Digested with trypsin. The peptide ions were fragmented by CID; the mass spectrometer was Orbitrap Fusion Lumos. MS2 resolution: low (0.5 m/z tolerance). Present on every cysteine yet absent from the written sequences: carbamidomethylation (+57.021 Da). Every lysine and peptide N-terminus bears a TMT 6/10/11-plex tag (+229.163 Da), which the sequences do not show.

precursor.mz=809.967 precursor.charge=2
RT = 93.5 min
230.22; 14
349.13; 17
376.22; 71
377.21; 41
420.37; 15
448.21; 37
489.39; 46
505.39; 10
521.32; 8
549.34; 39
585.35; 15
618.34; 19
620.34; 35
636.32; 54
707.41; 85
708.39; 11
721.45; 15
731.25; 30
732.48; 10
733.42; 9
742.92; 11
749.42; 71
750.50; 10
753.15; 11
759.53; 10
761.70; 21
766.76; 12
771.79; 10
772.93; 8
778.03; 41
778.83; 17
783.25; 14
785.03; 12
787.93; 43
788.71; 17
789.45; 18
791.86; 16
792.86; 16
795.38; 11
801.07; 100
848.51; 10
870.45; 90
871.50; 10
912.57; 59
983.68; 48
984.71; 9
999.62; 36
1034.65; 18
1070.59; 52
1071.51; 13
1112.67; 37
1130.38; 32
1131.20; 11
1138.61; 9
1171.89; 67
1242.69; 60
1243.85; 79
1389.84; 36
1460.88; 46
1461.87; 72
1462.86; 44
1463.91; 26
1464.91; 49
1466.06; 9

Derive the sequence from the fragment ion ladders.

In neutral form, the 2+ precursor at m/z 809.967 has a mass of 1617.919 Da.

y series | from C-terminus | start H2O + H+ (19.018):
y1 376.22: +357.20 = K(+229.16)
y2 489.39: +113.17 = L/I
y3 620.34: +130.95 = M
y4 707.41: +87.07 = S
y5 870.45: +163.04 = Y
y6 983.68: +113.23 = L/I
y7 1070.59: +86.91 = S
y9 1242.69: +172.10 = a gap that could be A + T, or D + G
MH+ minus the last y ion: 376.24 = F with the terminal +229.16

b series, N-terminal end first, starting from the mass of a proton (1.007):
b2 448.21: +447.20 = a gap that could be A + F, or A + M(+15.99), or M + S, after taking off the terminal +229.16
b3 549.34: +101.13 = T
b4 636.32: +86.98 = S
b5 749.42: +113.10 = L/I
b6 912.57: +163.15 = Y
b7 999.62: +87.05 = S
From: last b ion; to: whole peptide (MH+ - H2O); difference: 601.30 = a gap of unknown composition

The complement of y 1242.69 lies 70.97 from b 448.21: A

The peptide that matches is FATSLYSMIK, with a calculated mass of 1617.921 Da. The mass differences alone cannot distinguish L from I.

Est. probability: 0.99
Annotation:
y1+ +K: 376.22
y2+ +I: 489.39
y3+ +M: 620.34
y4+ +S: 707.41
y5+ +Y: 870.45
y6+ +L: 983.68
y7+ +S: 1070.59
y9+ +AT: 1242.69
b2+ +FA: 448.21
b3+ +T: 549.34
b4+ +S: 636.32
b5+ +L: 749.42
b6+ +Y: 912.57
b7+ +S: 999.62
b4-H2O+: 618.34
a1+: 349.13
a2+: 420.37
a3+: 521.32
a5+: 721.45
p-H2O++: 801.07
y4+ isotope: 708.39
b5+ isotope: 750.50
y5+ isotope: 871.50
y6+ isotope: 984.71
y7+ isotope: 1071.51